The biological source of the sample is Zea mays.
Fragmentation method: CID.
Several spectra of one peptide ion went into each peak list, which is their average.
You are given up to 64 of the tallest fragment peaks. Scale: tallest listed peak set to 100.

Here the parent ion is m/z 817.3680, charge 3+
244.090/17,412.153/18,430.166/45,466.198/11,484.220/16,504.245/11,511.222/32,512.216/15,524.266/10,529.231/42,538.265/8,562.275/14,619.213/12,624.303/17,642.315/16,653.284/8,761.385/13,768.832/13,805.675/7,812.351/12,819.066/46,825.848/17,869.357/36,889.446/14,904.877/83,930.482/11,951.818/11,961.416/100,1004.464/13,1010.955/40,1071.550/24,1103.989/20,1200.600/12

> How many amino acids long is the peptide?
Peptide length = 21 residues.

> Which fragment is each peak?
244.090 b2 | 412.153 b3-H2O | 430.166 b3 | 504.245 y4 | 511.222 b4-H2O | 512.216 b4-NH3 | 529.231 b4 | 624.303 b5-H2O | 642.315 b5 | 653.284 y11++ | 761.385 y7 | 825.848 y14++ | 869.357 y15++ | 889.446 y8 | 904.877 y16++ | 961.416 y17++ | 1004.464 y9 | 1010.955 y18++ | 1103.989 y19++

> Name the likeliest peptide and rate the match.
1. ENWVIASDTEDWDQGTVHGYK 0.99

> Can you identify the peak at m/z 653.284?
m/z 653.284 = y11++; the last 11 residues (DWDQGTVHGYK), charge 2+.

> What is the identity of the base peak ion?
mz=961.416; ion=y17++; description=the last 17 residues (IASDTEDWDQGTVHGYK), charge 2+

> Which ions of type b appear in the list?
b2, b3, b4 and b5.